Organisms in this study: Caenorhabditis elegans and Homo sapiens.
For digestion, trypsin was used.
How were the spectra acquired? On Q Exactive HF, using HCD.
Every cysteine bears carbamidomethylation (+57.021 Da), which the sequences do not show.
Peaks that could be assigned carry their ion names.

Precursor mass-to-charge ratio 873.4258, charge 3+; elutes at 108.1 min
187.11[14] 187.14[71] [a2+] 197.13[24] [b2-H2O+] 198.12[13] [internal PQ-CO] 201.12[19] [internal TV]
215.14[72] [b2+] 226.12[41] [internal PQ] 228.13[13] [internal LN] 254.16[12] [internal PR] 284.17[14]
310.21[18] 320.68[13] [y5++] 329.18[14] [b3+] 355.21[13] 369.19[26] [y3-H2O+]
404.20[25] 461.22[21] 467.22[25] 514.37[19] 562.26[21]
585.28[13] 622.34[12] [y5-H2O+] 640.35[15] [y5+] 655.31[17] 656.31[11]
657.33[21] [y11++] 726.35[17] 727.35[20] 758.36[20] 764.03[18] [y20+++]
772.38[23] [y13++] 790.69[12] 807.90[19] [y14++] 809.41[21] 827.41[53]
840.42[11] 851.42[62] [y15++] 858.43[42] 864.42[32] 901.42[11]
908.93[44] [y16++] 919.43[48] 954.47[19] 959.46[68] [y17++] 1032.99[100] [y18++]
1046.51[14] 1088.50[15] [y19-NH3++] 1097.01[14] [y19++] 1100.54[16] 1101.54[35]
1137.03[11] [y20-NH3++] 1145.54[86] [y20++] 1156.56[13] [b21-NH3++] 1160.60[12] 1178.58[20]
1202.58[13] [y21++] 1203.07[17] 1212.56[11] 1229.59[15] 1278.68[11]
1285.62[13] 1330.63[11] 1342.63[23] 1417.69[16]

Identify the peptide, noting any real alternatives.
TLNPQFTDSATEATVICEPRPDR - 99%